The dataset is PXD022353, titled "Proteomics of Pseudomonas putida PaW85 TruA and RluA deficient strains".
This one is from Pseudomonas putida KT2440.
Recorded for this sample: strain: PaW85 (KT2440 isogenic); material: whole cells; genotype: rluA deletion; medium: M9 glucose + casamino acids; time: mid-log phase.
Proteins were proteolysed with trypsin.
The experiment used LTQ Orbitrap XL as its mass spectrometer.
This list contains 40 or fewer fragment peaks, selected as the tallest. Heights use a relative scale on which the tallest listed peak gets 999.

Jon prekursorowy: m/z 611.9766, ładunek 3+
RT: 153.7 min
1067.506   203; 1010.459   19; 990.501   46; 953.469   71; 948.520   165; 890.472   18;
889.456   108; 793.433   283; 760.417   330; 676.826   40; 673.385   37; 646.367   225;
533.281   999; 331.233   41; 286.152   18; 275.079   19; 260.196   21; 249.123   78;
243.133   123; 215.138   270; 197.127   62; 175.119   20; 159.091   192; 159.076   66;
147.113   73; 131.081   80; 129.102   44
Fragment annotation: {"147.11": "y1 +K", "260.20": "y2 +L", "331.23": "y3 +A", "673.39": "y6 +DNL", "760.42": "y7 +S", "889.46": "y8 +E", "990.50": "y9 +T", "243.13": "b2 +EI", "129.10": "y1-H2O", "215.14": "a2", "159.09": "Imm-W"}
Plausible peptides: {"EIVWTSGATESDNLALK": "50%", "EIVWTSGATESDNLAIK": "50%"}
Precursor neutral mass: 1832.908 Da